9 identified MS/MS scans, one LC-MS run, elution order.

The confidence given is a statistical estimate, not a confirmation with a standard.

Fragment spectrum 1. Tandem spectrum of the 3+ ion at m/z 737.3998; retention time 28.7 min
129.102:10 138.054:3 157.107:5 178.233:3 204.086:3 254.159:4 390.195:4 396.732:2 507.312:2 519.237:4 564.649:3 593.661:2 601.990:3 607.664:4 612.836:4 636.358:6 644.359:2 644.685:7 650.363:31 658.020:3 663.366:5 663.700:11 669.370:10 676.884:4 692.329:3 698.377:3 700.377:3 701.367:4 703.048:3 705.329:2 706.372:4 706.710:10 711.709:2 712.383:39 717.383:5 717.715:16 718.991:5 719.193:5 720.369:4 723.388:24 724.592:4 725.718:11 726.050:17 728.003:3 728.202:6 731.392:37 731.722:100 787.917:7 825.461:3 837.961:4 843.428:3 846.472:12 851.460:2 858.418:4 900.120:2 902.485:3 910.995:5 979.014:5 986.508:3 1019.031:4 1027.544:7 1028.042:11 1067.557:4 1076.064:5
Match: RPPRERRFEKPLEEKGEG
Estimated probability: 99%
Mods: none | Precursor mass error: +2.7 ppm | Organism: Homo sapiens | Stretches of unproven order: P3-R4, R7-E9, P11-E13, K15-G18
Interpreted peaks:
129.102 10 unassigned
138.054 3 unassigned
157.107 5 unassigned
178.233 3 unassigned
204.086 3 unassigned
254.159 4 b2
390.195 4 y4
396.732 2 b6²⁺
507.312 2 b4
519.237 4 y5
564.649 3 unassigned
593.661 2 unassigned
601.990 3 unassigned
607.664 4 unassigned
612.836 4 b9²⁺
636.358 6 b5
644.359 2 unassigned
644.685 7 unassigned
650.363 31 unassigned
658.020 3 unassigned
663.366 5 unassigned
663.700 11 unassigned
669.370 10 unassigned
676.884 4 b10²⁺
692.329 3 unassigned
698.377 3 unassigned
700.377 3 unassigned
701.367 4 unassigned
703.048 3 unassigned
705.329 2 unassigned
706.372 4 unassigned
706.710 10 unassigned
711.709 2 unassigned
712.383 39 unassigned
717.383 5 unassigned
717.715 16 unassigned
718.991 5 unassigned
719.193 5 unassigned
720.369 4 unassigned
723.388 24 unassigned
724.592 4 unassigned
725.718 11 unassigned
726.050 17 unassigned
728.003 3 unassigned
728.202 6 unassigned
731.392 37 precursor-H2O³⁺
731.722 100 precursor-NH3³⁺
787.917 7 y13²⁺
825.461 3 unassigned
837.961 4 b13-NH3²⁺
843.428 3 y14-H2O²⁺
846.472 12 b13²⁺
851.460 2 unassigned
858.418 4 y8
900.120 2 unassigned
902.485 3 b14-NH3²⁺
910.995 5 b14²⁺
979.014 5 y16²⁺
986.508 3 y9
1019.031 4 y17-NH3²⁺
1027.544 7 y17²⁺
1028.042 11 y17²⁺ 13C
1067.557 4 unassigned
1076.064 5 unassigned

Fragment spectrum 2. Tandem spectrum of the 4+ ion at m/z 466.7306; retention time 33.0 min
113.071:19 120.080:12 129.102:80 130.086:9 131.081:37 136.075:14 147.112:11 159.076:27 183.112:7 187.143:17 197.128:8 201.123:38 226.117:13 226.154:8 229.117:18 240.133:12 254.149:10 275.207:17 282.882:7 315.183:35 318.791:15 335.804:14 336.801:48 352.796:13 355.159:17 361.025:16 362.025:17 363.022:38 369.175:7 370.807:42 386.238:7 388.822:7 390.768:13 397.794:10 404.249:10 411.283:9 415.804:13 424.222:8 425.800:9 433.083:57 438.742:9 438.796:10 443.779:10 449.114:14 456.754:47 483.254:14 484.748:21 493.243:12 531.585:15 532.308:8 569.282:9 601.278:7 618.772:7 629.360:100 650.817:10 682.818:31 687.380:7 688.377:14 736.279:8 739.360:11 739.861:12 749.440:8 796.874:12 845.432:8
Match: GTLDIKEDM[+15.9949]SEPQEKK
Estimated probability: 99%
Mods: oxidation on M9 | Precursor mass error: +0.1 ppm | Organism: Homo sapiens | Stretches of unproven order: G1-T2, E7-M9, S10-E11
Interpreted peaks:
113.071 19 unassigned
120.080 12 unassigned
129.102 80 y1-H2O
130.086 9 y1-NH3
131.081 37 a2
136.075 14 unassigned
147.112 11 y1
159.076 27 b2
183.112 7 unassigned
187.143 17 unassigned
197.128 8 unassigned
201.123 38 unassigned
226.117 13 unassigned
226.154 8 unassigned
229.117 18 unassigned
240.133 12 unassigned
254.149 10 b3-H2O
275.207 17 y2
282.882 7 unassigned
315.183 35 y5²⁺
318.791 15 unassigned
335.804 14 unassigned
336.801 48 unassigned
352.796 13 unassigned
355.159 17 int EPQ
361.025 16 unassigned
362.025 17 unassigned
363.022 38 unassigned
369.175 7 b4-H2O
370.807 42 unassigned
386.238 7 y3-H2O
388.822 7 unassigned
390.768 13 unassigned
397.794 10 unassigned
404.249 10 y3
411.283 9 unassigned
415.804 13 unassigned
424.222 8 unassigned
425.800 9 unassigned
433.083 57 unassigned
438.742 9 unassigned
438.796 10 unassigned
443.779 10 unassigned
449.114 14 unassigned
456.754 47 unassigned
483.254 14 int PQEK
484.748 21 unassigned
493.243 12 y12³⁺
531.585 15 y13³⁺
532.308 8 y4
569.282 9 y14³⁺
601.278 7 unassigned
618.772 7 y10²⁺
629.360 100 y5
650.817 10 y11-CH4SO²⁺
682.818 31 y11²⁺
687.380 7 unassigned
688.377 14 unassigned
736.279 8 unassigned
739.360 11 y12²⁺
739.861 12 y12²⁺ 13C
749.440 8 unassigned
796.874 12 y13²⁺
845.432 8 y7

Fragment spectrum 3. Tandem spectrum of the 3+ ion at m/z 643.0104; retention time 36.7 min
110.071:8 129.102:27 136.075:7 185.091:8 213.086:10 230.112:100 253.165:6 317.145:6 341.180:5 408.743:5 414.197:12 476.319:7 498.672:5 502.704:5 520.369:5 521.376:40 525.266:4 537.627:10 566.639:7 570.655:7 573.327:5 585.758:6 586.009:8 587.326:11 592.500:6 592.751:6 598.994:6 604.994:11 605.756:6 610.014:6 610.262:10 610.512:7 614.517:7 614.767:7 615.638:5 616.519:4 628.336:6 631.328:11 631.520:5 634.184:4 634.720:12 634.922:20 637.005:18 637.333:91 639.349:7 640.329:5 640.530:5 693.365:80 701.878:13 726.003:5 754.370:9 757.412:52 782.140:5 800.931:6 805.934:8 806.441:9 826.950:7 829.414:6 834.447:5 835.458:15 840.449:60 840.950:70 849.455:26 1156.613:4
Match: LRYNIRQQTPDKPSPN
Estimated probability: 90%
Mods: none | Precursor mass error: +1.1 ppm | Organism: Homo sapiens | Stretches of unproven order: L1-R2, Y3-R6, Q7-T9, P10-D11, P15-N16
Interpreted peaks:
110.071 8 unassigned
129.102 27 unassigned
136.075 7 immonium Y
185.091 8 int PS
213.086 10 y2-NH3
230.112 100 y2
253.165 6 b2-NH3
317.145 6 y3
341.180 5 int PDK
408.743 5 b6²⁺
414.197 12 y4
476.319 7 unassigned
498.672 5 unassigned
502.704 5 unassigned
520.369 5 unassigned
521.376 40 unassigned
525.266 4 y5-NH3
537.627 10 unassigned
566.639 7 unassigned
570.655 7 unassigned
573.327 5 unassigned
585.758 6 unassigned
586.009 8 unassigned
587.326 11 b9²⁺
592.500 6 unassigned
592.751 6 unassigned
598.994 6 unassigned
604.994 11 unassigned
605.756 6 unassigned
610.014 6 unassigned
610.262 10 unassigned
610.512 7 unassigned
614.517 7 unassigned
614.767 7 unassigned
615.638 5 unassigned
616.519 4 unassigned
628.336 6 unassigned
631.328 11 unassigned
631.520 5 unassigned
634.184 4 unassigned
634.720 12 unassigned
634.922 20 unassigned
637.005 18 precursor-H2O³⁺
637.333 91 precursor-NH3³⁺
639.349 7 unassigned
640.329 5 unassigned
640.530 5 unassigned
693.365 80 b11²⁺
701.878 13 unassigned
726.003 5 unassigned
754.370 9 y7
757.412 52 b12²⁺
782.140 5 unassigned
800.931 6 unassigned
805.934 8 b13²⁺
806.441 9 b13²⁺ 13C
826.950 7 unassigned
829.414 6 y14²⁺
834.447 5 unassigned
835.458 15 unassigned
840.449 60 b14-H2O²⁺
840.950 70 b14-H2O²⁺ 13C
849.455 26 b14²⁺
1156.613 4 b9-NH3

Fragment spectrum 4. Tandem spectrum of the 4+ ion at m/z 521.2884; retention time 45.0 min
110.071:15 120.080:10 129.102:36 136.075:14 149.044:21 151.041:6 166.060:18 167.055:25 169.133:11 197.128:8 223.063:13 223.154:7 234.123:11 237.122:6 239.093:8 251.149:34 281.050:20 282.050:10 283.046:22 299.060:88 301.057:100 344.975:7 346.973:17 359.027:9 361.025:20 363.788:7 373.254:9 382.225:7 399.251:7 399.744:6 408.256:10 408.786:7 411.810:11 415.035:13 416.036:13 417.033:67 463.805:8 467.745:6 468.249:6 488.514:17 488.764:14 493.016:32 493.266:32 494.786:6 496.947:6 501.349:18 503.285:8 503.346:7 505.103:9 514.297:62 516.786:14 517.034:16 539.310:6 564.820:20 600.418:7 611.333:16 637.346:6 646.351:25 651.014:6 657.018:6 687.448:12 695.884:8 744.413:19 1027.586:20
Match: IHTDKPVYTPDQSVKVRV
Estimated probability: 99%
Mods: none | Precursor mass error: -1.2 ppm | Organism: Homo sapiens | Stretches of unproven order: T3-D4, P10-D11, V16-V18
Interpreted peaks:
110.071 15 immonium H
120.080 10 unassigned
129.102 36 unassigned
136.075 14 immonium Y
149.044 21 unassigned
151.041 6 unassigned
166.060 18 unassigned
167.055 25 unassigned
169.133 11 unassigned
197.128 8 unassigned
223.063 13 unassigned
223.154 7 a2
234.123 11 unassigned
237.122 6 unassigned
239.093 8 unassigned
251.149 34 b2
281.050 20 unassigned
282.050 10 unassigned
283.046 22 unassigned
299.060 88 unassigned
301.057 100 unassigned
344.975 7 unassigned
346.973 17 unassigned
359.027 9 unassigned
361.025 20 unassigned
363.788 7 unassigned
373.254 9 y3
382.225 7 unassigned
399.251 7 y7-H2O²⁺
399.744 6 y7-NH3²⁺
408.256 10 y7²⁺
408.786 7 unassigned
411.810 11 unassigned
415.035 13 unassigned
416.036 13 unassigned
417.033 67 unassigned
463.805 8 unassigned
467.745 6 unassigned
468.249 6 unassigned
488.514 17 unassigned
488.764 14 unassigned
493.016 32 y17⁴⁺
493.266 32 y17⁴⁺ 13C
494.786 6 unassigned
496.947 6 unassigned
501.349 18 y4
503.285 8 unassigned
503.346 7 unassigned
505.103 9 unassigned
514.297 62 y9²⁺
516.786 14 precursor-H2O⁴⁺
517.034 16 precursor-NH3⁴⁺
539.310 6 y14³⁺
564.820 20 y10²⁺
600.418 7 y5
611.333 16 y16³⁺
637.346 6 y11-H2O²⁺
646.351 25 y11²⁺
651.014 6 unassigned
657.018 6 y17³⁺
687.448 12 y6
695.884 8 y12²⁺
744.413 19 y13²⁺
1027.586 20 y9

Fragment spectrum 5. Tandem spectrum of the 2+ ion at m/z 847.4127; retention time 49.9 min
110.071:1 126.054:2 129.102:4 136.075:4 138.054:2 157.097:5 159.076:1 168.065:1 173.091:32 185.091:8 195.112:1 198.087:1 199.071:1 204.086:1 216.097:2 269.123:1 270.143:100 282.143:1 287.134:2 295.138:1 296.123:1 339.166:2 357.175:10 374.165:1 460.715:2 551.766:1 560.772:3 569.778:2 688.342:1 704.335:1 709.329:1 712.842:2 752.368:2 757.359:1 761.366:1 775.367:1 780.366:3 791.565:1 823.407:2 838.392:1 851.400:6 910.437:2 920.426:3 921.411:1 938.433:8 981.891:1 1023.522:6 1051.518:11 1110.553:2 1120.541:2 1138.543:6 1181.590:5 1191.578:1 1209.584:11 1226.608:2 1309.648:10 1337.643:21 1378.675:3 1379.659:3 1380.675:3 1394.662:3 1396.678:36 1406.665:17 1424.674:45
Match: YPREYAASISAQSPPG
Estimated probability: 99%
Mods: none | Precursor mass error: +0.1 ppm | Organism: Homo sapiens | Stretches of unproven order: Y1-Y5, P15-G16
Interpreted peaks:
110.071 1 unassigned
126.054 2 unassigned
129.102 4 unassigned
136.075 4 immonium Y
138.054 2 unassigned
157.097 5 int SP-CO
159.076 1 int AS
168.065 1 unassigned
173.091 32 y2
185.091 8 int SP
195.112 1 int PP
198.087 1 int QS-H2O
199.071 1 unassigned
204.086 1 unassigned
216.097 2 int QS
269.123 1 int SAQ-H2O
270.143 100 y3
282.143 1 int SPP
287.134 2 int SAQ
295.138 1 unassigned
296.123 1 unassigned
339.166 2 y4-H2O
357.175 10 y4
374.165 1 int SAQS
460.715 2 b8-H2O²⁺
551.766 1 unassigned
560.772 3 b10-H2O²⁺
569.778 2 b10²⁺
688.342 1 int PREYAA
704.335 1 unassigned
709.329 1 b5
712.842 2 b13²⁺
752.368 2 b14-H2O²⁺
757.359 1 y15-NH3²⁺
761.366 1 b14²⁺
775.367 1 unassigned
780.366 3 b6
791.565 1 unassigned
823.407 2 a7
838.392 1 unassigned
851.400 6 b7
910.437 2 a8
920.426 3 b8-H2O
921.411 1 b8-NH3
938.433 8 b8
981.891 1 unassigned
1023.522 6 a9
1051.518 11 b9
1110.553 2 a10
1120.541 2 b10-H2O
1138.543 6 b10
1181.590 5 a11
1191.578 1 b11-H2O
1209.584 11 b11
1226.608 2 unassigned
1309.648 10 a12
1337.643 21 b12
1378.675 3 unassigned
1379.659 3 unassigned
1380.675 3 unassigned
1394.662 3 unassigned
1396.678 36 a13
1406.665 17 b13-H2O
1424.674 45 b13

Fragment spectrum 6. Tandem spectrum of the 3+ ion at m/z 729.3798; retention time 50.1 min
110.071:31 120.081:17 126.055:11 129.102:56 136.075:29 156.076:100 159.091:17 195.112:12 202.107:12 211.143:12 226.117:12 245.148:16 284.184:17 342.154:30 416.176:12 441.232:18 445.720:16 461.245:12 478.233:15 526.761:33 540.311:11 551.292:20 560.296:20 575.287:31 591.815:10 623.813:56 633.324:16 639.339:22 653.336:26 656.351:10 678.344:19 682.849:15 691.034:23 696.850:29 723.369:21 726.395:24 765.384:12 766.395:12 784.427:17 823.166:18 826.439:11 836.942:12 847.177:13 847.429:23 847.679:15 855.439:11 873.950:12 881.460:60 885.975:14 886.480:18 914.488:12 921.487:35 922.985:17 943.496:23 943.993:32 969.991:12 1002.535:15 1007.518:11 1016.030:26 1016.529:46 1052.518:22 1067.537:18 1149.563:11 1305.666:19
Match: DGKDVLRHPTWPQKSVWH
Estimated probability: 99%
Mods: none | Precursor mass error: -0.2 ppm | Organism: Homo sapiens | Stretches of unproven order: G2-K3, V5-R7, P9-T10, P12-Q13, K14-V16
Interpreted peaks:
110.071 31 immonium H
120.081 17 unassigned
126.055 11 unassigned
129.102 56 unassigned
136.075 29 unassigned
156.076 100 y1
159.091 17 immonium W
195.112 12 unassigned
202.107 12 unassigned
211.143 12 unassigned
226.117 12 int PQ
245.148 16 unassigned
284.184 17 unassigned
342.154 30 y2
416.176 12 b4
441.232 18 unassigned
445.720 16 unassigned
461.245 12 b8²⁺
478.233 15 unassigned
526.761 33 unassigned
540.311 11 int PQKSV
551.292 20 b10-H2O²⁺
560.296 20 b10²⁺
575.287 31 unassigned
591.815 10 unassigned
623.813 56 unassigned
633.324 16 y10²⁺
639.339 22 unassigned
653.336 26 b11²⁺
656.351 10 y5
678.344 19 unassigned
682.849 15 unassigned
691.034 23 y17³⁺
696.850 29 unassigned
723.369 21 precursor-H2O³⁺
726.395 24 int PQKSVW
765.384 12 unassigned
766.395 12 y6-H2O
784.427 17 b7
823.166 18 unassigned
826.439 11 unassigned
836.942 12 unassigned
847.177 13 unassigned
847.429 23 unassigned
847.679 15 unassigned
855.439 11 unassigned
873.950 12 unassigned
881.460 60 y7
885.975 14 y14²⁺
886.480 18 y14²⁺ 13C
914.488 12 unassigned
921.487 35 b8
922.985 17 b16²⁺
943.496 23 y15²⁺
943.993 32 y15²⁺ 13C
969.991 12 unassigned
1002.535 15 unassigned
1007.518 11 b17-NH3²⁺
1016.030 26 b17²⁺
1016.529 46 b17²⁺ 13C
1052.518 22 unassigned
1067.537 18 y8
1149.563 11 unassigned
1305.666 19 b11

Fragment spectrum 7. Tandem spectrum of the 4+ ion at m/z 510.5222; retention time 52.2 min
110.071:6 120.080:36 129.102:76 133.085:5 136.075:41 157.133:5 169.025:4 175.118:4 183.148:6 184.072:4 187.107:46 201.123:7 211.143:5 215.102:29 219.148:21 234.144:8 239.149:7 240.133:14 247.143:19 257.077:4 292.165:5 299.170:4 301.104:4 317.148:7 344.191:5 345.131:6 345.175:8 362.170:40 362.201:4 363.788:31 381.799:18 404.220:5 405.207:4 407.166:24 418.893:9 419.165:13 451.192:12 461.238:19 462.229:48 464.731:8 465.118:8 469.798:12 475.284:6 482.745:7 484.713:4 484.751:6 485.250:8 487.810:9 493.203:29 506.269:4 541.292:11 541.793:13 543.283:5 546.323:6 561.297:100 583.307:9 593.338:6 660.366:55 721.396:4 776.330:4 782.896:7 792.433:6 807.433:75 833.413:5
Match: YKYDHNFVKAINAIQKS
Estimated probability: 90%
Mods: none | Precursor mass error: -1.9 ppm | Organism: Homo sapiens | Stretches of unproven order: Y1-K2, Y3-F7, V8-I11, K16-S17
Interpreted peaks:
110.071 6 immonium H
120.080 36 immonium F
129.102 76 unassigned
133.085 5 unassigned
136.075 41 immonium Y
157.133 5 unassigned
169.025 4 unassigned
175.118 4 unassigned
183.148 6 unassigned
184.072 4 unassigned
187.107 46 unassigned
201.123 7 unassigned
211.143 5 unassigned
215.102 29 unassigned
219.148 21 unassigned
234.144 8 y2
239.149 7 unassigned
240.133 14 unassigned
247.143 19 unassigned
257.077 4 unassigned
292.165 5 b2
299.170 4 int AIN
301.104 4 unassigned
317.148 7 unassigned
344.191 5 y3-H2O
345.131 6 unassigned
345.175 8 y3-NH3
362.170 40 unassigned
362.201 4 y3
363.788 31 unassigned
381.799 18 unassigned
404.220 5 unassigned
405.207 4 unassigned
407.166 24 unassigned
418.893 9 unassigned
419.165 13 unassigned
451.192 12 unassigned
461.238 19 unassigned
462.229 48 unassigned
464.731 8 unassigned
465.118 8 unassigned
469.798 12 unassigned
475.284 6 y4
482.745 7 unassigned
484.713 4 b7²⁺
484.751 6 unassigned
485.250 8 unassigned
487.810 9 unassigned
493.203 29 unassigned
506.269 4 precursor-NH3⁴⁺
541.292 11 unassigned
541.793 13 unassigned
543.283 5 unassigned
546.323 6 y5
561.297 100 unassigned
583.307 9 y15³⁺
593.338 6 unassigned
660.366 55 y6
721.396 4 unassigned
776.330 4 unassigned
782.896 7 b13²⁺
792.433 6 unassigned
807.433 75 unassigned
833.413 5 unassigned

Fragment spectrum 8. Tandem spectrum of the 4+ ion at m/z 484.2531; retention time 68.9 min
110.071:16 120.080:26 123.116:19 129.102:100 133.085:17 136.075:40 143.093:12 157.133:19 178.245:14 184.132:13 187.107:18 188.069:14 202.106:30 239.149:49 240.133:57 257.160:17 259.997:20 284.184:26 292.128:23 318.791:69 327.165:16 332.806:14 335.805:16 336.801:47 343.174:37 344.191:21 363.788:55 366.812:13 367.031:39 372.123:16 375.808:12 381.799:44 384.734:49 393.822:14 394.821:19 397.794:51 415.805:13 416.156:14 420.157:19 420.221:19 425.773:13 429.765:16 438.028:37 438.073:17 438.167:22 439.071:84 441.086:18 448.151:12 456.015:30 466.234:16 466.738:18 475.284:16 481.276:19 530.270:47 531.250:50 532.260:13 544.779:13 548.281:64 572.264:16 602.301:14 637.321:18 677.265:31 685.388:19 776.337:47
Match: YDHNFVKAINAIQKSW
Estimated probability: 99%
Mods: none | Precursor mass error: -0.7 ppm | Organism: Homo sapiens | Stretches of unproven order: Y1-H3, N4-F5, K7-I9, N10-A11, S15-W16
Interpreted peaks:
110.071 16 immonium H
120.080 26 immonium F
123.116 19 unassigned
129.102 100 unassigned
133.085 17 unassigned
136.075 40 immonium Y
143.093 12 unassigned
157.133 19 unassigned
178.245 14 unassigned
184.132 13 unassigned
187.107 18 unassigned
188.069 14 unassigned
202.106 30 unassigned
239.149 49 unassigned
240.133 57 unassigned
257.160 17 unassigned
259.997 20 unassigned
284.184 26 unassigned
292.128 23 y2
318.791 69 unassigned
327.165 16 unassigned
332.806 14 unassigned
335.805 16 unassigned
336.801 47 unassigned
343.174 37 unassigned
344.191 21 int QKS
363.788 55 unassigned
366.812 13 unassigned
367.031 39 unassigned
372.123 16 unassigned
375.808 12 unassigned
381.799 44 unassigned
384.734 49 unassigned
393.822 14 unassigned
394.821 19 unassigned
397.794 51 unassigned
415.805 13 unassigned
416.156 14 b3
420.157 19 unassigned
420.221 19 y3
425.773 13 unassigned
429.765 16 unassigned
438.028 37 unassigned
438.073 17 unassigned
438.167 22 unassigned
439.071 84 unassigned
441.086 18 unassigned
448.151 12 unassigned
456.015 30 unassigned
466.234 16 unassigned
466.738 18 unassigned
475.284 16 unassigned
481.276 19 unassigned
530.270 47 y4-H2O
531.250 50 y4-NH3
532.260 13 unassigned
544.779 13 b9²⁺
548.281 64 y4
572.264 16 unassigned
602.301 14 unassigned
637.321 18 b11²⁺
677.265 31 b5
685.388 19 unassigned
776.337 47 b6

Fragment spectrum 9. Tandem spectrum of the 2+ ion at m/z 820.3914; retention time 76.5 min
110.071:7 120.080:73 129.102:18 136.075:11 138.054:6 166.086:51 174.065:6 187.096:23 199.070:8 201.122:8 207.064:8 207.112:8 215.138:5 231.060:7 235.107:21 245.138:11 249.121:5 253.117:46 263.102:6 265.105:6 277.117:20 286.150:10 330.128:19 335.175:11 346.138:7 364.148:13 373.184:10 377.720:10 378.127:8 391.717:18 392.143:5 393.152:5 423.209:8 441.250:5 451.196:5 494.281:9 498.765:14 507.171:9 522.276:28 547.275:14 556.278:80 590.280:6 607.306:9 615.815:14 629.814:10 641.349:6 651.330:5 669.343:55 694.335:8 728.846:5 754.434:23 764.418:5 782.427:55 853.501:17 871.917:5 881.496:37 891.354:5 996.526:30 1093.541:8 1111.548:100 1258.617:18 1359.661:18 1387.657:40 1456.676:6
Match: ERHVFIVDDFESF
Estimated probability: 99%
Mods: none | Precursor mass error: +0.3 ppm | Organism: Homo sapiens | Stretches of unproven order: E1-R2
Interpreted peaks:
110.071 7 immonium H
120.080 73 immonium F
129.102 18 unassigned
136.075 11 unassigned
138.054 6 unassigned
166.086 51 y1
174.065 6 unassigned
187.096 23 unassigned
199.070 8 unassigned
201.122 8 unassigned
207.064 8 unassigned
207.112 8 unassigned
215.138 5 unassigned
231.060 7 int DD
235.107 21 y2-H2O
245.138 11 unassigned
249.121 5 int FE-CO
253.117 46 y2
263.102 6 int DF
265.105 6 unassigned
277.117 20 int FE
286.150 10 b2
330.128 19 int VDD
335.175 11 unassigned
346.138 7 unassigned
364.148 13 y3-H2O
373.184 10 unassigned
377.720 10 unassigned
378.127 8 int DDF
391.717 18 b6²⁺
392.143 5 int DFE
393.152 5 unassigned
423.209 8 b3
441.250 5 b7²⁺
451.196 5 unassigned
494.281 9 a4
498.765 14 b8²⁺
507.171 9 int DDFE
522.276 28 b4
547.275 14 b9-H2O²⁺
556.278 80 b9²⁺
590.280 6 unassigned
607.306 9 unassigned
615.815 14 unassigned
629.814 10 b10²⁺
641.349 6 a5
651.330 5 b5-H2O
669.343 55 b5
694.335 8 b11²⁺
728.846 5 b12-H2O²⁺
754.434 23 a6
764.418 5 b6-H2O
782.427 55 b6
853.501 17 a7
871.917 5 unassigned
881.496 37 b7
891.354 5 unassigned
996.526 30 b8
1093.541 8 b9-H2O
1111.548 100 b9
1258.617 18 b10
1359.661 18 a11
1387.657 40 b11
1456.676 6 b12-H2O

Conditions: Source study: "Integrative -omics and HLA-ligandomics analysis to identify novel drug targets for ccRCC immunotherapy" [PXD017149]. In terms of species, the sample is from Homo sapiens. HLA ligandomics of clear cell renal cell carcinoma tumors, paired non-tumor kidney tissue and benign tissues was used to find tumor-exclusive HLA-presented peptides. These were intersected with ccRCC-enriched pathway genes from transcriptomics to propose immunotherapy targets. Experimental condition: material: tumor tissue; clinical group: clear cell renal cell carcinoma; extract: HLA class II peptides (Tü39 and L243 immunoprecipitation). Proteolytic digestion was not part of the sample preparation. Fragmentation: HCD; instrument: LTQ Orbitrap.